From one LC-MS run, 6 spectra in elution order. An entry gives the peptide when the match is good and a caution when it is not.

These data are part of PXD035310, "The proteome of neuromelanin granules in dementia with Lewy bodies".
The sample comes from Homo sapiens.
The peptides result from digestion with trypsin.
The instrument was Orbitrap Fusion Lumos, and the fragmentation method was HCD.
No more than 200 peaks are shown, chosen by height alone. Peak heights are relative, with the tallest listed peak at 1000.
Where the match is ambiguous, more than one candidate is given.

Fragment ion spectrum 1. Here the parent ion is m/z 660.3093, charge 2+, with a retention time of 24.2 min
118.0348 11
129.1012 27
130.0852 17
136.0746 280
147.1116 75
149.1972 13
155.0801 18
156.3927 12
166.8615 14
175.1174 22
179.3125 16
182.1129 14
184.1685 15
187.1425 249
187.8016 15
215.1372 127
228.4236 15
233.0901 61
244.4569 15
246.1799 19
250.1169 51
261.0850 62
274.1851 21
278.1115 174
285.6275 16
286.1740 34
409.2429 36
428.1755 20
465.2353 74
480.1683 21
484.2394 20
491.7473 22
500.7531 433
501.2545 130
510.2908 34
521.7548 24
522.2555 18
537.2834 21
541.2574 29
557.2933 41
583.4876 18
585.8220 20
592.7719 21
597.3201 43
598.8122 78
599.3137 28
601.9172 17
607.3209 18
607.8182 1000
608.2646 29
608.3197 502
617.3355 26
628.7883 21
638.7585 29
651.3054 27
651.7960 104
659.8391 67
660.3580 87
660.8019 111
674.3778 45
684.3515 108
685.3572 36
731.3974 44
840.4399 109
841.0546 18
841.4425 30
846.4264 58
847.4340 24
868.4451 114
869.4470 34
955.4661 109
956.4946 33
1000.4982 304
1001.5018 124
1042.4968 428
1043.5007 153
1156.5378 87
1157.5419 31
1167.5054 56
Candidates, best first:
1. YNSDK(fo)SSTYVK (90%)
Modified residues: formylation on K5
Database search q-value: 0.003
Protein's organism: Homo sapiens
Residues the ladder does not order: none
Ion assignments: 1042.4968 y9, 136.0746 imm Y, 278.1115 b2, 1043.5007 y9 isotope, 840.4399 y7, 955.4661 y8, 684.3515 y6, 651.7960 precursor-NH3++, 1156.5378 y10, 147.1116 y1, 261.0850 b2-NH3, 250.1169 a2, 597.3201 y5, 409.2429 y3, 685.3572 y6 isotope, 510.2908 y4, 1157.5419 y10 isotope, 841.4425 y7 isotope, 129.1012 y1-H2O, 651.3054 precursor-H2O++, 521.7548 y9++, 480.1683 b4, 246.1799 y2, 522.2555 y9++ isotope, 130.0852 y1-NH3

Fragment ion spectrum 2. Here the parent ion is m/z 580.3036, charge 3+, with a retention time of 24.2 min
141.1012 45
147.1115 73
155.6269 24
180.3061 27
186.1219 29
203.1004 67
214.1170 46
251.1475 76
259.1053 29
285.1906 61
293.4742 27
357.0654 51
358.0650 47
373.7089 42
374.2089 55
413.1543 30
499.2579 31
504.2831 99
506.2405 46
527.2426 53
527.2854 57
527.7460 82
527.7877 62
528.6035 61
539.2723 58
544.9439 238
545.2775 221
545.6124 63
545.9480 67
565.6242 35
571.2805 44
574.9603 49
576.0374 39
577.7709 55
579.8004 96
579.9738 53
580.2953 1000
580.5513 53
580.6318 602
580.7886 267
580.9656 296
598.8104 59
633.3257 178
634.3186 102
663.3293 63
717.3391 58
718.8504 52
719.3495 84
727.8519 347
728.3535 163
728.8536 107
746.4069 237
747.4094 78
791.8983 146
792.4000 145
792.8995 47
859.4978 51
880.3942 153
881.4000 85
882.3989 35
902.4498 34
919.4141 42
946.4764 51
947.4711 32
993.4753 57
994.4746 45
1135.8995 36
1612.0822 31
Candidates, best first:
1. (cam)-VKEESSYILESNRK (80%)
Ion assignments: 580.2953 precursor+++, 580.6318 precursor+++ isotope, 727.8519 y12++, 580.9656 precursor+++ 2nd isotope, 746.4069 y6, 633.3257 y5, 728.3535 y12++ isotope, 880.3942 b7, 791.8983 y13++, 792.4000 y13++ isotope, 728.8536 y12++ 2nd isotope, 504.2831 y4, 881.4000 b7 isotope, 747.4094 y6 isotope, 147.1115 y1, 663.3293 y11++, 285.1906 b2, 598.8104 y10++, 717.3391 b6, 993.4753 b8, 859.4978 y7, 792.8995 y13++ 2nd isotope, 994.4746 b8 isotope, 373.7089 y6++, 882.3989 b7 2nd isotope

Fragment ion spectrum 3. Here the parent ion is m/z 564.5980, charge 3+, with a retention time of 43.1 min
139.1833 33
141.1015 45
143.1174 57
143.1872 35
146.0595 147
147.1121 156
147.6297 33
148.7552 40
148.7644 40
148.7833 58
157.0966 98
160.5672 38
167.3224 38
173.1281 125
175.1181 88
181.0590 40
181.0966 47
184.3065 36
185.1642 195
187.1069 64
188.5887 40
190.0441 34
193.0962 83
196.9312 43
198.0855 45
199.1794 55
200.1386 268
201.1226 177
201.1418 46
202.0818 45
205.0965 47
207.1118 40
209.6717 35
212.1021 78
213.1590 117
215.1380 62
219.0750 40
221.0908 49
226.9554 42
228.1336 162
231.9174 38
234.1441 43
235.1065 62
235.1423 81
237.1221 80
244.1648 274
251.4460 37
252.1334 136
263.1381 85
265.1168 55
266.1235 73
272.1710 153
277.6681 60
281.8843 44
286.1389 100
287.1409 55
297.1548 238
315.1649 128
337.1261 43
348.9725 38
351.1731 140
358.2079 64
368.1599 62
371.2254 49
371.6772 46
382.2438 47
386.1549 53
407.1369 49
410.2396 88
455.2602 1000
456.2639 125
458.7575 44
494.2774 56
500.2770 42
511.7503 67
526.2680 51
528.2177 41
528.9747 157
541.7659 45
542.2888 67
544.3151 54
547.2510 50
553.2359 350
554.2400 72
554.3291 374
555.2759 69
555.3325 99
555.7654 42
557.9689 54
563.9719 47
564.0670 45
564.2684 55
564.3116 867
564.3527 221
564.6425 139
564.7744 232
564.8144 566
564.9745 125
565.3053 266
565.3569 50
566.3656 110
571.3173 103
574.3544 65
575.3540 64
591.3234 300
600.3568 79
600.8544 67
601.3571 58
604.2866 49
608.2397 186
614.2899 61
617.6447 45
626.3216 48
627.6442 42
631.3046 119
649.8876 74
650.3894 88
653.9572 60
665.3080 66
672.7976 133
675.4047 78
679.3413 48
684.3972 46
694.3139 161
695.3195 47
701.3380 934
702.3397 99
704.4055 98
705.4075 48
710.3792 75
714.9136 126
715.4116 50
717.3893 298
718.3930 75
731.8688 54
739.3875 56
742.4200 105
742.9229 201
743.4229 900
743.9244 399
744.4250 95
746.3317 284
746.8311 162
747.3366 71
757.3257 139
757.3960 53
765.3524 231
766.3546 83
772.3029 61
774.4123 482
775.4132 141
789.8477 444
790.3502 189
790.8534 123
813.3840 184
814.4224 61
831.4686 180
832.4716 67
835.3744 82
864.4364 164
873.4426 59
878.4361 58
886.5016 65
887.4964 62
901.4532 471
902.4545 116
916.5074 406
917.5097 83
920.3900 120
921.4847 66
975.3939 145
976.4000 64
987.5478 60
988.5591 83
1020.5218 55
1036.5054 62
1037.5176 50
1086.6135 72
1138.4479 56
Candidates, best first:
1. W(diox)HQTADFGYVPNPK (80%)
Ion assignments: 455.2602 y4, 774.4123 y7, 554.3291 y5, 717.3893 y6, 244.1648 y2, 228.1336 y4++, 147.1121 y1, 975.3939 b8, 775.4132 y7 isotope, 456.2639 y4 isotope, 555.3325 y5 isotope, 718.3930 y6 isotope, 921.4847 y8, 358.2079 y3, 976.4000 b8 isotope, 1036.5054 y9, 368.1599 FGY internal, 277.6681 y5++, 1138.4479 b9, 386.1549 b6++, 1037.5176 y9 isotope

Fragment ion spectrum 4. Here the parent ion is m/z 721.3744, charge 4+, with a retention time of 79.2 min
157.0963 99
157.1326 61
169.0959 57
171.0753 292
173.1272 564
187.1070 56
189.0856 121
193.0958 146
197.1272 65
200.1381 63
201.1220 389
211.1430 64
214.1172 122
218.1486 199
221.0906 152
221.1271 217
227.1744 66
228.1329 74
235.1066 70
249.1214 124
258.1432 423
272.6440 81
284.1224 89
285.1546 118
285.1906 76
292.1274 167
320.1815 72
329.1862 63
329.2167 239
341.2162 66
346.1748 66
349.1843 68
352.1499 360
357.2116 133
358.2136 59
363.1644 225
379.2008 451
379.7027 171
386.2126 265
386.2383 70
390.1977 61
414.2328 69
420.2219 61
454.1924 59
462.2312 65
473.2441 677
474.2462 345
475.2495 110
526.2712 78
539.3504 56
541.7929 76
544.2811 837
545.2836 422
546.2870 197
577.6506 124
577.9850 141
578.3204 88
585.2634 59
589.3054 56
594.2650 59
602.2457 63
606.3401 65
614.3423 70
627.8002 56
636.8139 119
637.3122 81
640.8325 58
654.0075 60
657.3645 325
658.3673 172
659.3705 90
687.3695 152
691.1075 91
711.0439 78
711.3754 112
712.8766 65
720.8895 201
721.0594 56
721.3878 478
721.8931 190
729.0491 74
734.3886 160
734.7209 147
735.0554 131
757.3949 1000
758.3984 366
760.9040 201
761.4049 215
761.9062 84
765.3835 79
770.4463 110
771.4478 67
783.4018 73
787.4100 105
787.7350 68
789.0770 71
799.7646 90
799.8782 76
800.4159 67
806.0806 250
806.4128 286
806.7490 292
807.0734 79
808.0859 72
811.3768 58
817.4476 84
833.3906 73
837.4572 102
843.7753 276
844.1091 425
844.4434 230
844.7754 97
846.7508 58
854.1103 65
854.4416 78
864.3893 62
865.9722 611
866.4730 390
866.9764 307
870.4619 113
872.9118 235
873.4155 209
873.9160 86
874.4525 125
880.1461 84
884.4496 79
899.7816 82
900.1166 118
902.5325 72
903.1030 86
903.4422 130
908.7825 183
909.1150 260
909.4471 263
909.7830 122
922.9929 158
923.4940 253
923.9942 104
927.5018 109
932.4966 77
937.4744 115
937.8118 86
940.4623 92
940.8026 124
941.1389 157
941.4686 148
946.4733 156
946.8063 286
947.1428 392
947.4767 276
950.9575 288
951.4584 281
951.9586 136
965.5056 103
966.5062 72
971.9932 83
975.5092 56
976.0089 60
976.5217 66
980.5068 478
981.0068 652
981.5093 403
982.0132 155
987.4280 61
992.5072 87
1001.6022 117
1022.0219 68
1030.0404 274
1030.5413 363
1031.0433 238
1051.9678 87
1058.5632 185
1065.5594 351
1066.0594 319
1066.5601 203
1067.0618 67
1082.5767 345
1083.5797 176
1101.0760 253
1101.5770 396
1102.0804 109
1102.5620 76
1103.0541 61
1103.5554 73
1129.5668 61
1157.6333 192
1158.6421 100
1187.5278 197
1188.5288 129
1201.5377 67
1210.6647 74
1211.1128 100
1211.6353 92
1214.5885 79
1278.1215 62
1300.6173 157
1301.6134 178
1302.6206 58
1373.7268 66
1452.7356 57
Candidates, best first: unknown

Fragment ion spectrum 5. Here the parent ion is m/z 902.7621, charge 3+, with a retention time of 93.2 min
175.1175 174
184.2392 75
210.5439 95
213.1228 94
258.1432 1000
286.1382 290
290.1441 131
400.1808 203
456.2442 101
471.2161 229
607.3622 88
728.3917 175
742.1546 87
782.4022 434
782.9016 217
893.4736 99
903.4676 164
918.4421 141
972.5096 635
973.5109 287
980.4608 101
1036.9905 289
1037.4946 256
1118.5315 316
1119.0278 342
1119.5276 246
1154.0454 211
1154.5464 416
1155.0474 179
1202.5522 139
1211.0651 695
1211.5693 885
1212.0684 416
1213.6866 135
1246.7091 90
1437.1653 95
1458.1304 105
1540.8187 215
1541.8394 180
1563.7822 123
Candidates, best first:
1. (cam)-DINAYNC(cam)EEPTEKLPFPIIDDR (25%)
2. D(cam)INAYNC(cam)EEPTEKLPFPIIDDR (10%)
Localization is not certain.
Ion assignments, taking the likeliest candidate: 258.1432 a2, 1211.5693 y20++ isotope, 1211.0651 y20++, 972.5096 y8, 1212.0684 y20++ 2nd isotope, 1154.5464 y19++ isotope, 1119.0278 y18++ isotope, 1118.5315 y18++, 286.1382 b2, 1036.9905 y17++, 973.5109 y8 isotope, 1037.4946 y17++ isotope, 1119.5276 y18++ 2nd isotope, 471.2161 b4, 1540.8187 y13, 1154.0454 y19++, 400.1808 b3, 1155.0474 y19++ 2nd isotope, 728.3917 y6, 175.1175 y1, 1202.5522 y20-NH3++, 1213.6866 y10, 290.1441 y2, 456.2442 PTEK internal

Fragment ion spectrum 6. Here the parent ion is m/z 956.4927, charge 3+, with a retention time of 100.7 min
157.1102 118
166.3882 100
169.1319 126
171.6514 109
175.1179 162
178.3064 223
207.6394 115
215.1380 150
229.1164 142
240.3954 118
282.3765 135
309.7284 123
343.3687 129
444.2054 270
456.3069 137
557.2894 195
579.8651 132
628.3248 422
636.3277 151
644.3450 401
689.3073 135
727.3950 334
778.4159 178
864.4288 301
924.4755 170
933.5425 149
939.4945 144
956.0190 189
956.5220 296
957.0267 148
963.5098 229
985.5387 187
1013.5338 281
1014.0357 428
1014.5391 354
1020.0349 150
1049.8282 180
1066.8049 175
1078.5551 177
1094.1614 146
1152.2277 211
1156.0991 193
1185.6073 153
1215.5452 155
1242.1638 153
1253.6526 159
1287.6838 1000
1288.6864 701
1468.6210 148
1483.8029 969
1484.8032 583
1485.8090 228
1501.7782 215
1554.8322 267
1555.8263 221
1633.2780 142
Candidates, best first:
1. (cam)-LSDALAVEDDQVAPVPLNVVETSSSVR (35%)
Ion assignments: 1287.6838 y12, 1483.8029 y14, 1288.6864 y12 isotope, 1484.8032 y14 isotope, 628.3248 b6, 644.3450 y12++, 727.3950 b7, 864.4288 y8, 444.2054 b4, 1554.8322 y15, 963.5098 y9, 1485.8090 y14 2nd isotope, 1555.8263 y15 isotope, 557.2894 b5, 175.1179 y1, 636.3277 y6, 229.1164 VE internal